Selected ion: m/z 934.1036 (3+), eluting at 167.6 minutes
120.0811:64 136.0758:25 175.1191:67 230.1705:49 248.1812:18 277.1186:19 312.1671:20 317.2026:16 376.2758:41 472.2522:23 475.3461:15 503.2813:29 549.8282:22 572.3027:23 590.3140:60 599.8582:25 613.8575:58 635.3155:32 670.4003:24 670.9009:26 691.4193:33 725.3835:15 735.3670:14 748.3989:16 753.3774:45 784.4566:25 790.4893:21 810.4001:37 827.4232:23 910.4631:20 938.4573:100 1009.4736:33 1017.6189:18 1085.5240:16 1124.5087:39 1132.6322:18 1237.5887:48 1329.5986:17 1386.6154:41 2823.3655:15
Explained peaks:
175.1191,y1
317.2026,b1
503.2813,b2
590.3140,b3
753.3774,b4
810.4001,b5
938.4573,b6
1085.5240,b7
1329.5986,b9
1386.6154,b10
472.2522,y4-CH4SO
635.3155,y5-CH4SO
748.3989,y6-CH4SO
1009.4736,y8-CH4SO
1124.5087,y9-CH4SO
1237.5887,y10-CH4SO
572.3027,b3-H2O
735.3670,b4-H2O
725.3835,a4
910.4631,a6
277.1186,int FE
120.0811,immonium F
136.0758,immonium Y
230.1705,intact tag
Peptide call: [TMT6plex]-SWSYGQFEDGILDTC[Carbamidomethyl]LYVM[Oxidation]DR [fairly high, 90%]
Modified residues: a TMT 6/10/11-plex tag on the N-terminus, carbamidomethylation on C15 and oxidation on M19; Matched intensity: 68%; Bond coverage: 10 of 20; From protein: Coagulation factor XIII A chain (F13A1, P00488); Protein's organism: Homo sapiens; Measured neutral mass: 2799.289 Da

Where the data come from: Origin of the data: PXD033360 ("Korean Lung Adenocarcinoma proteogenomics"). The sample was taken from Homo sapiens. Conditions of this sample: material: lung tissue; clinical group: never-smoker lung adenocarcinoma without EGFR or ALK alteration; extract: tryptic peptides, high-pH reversed-phase fraction, global proteome; fraction: 15. Digestion: trypsin. These are HCD spectra acquired on Q Exactive.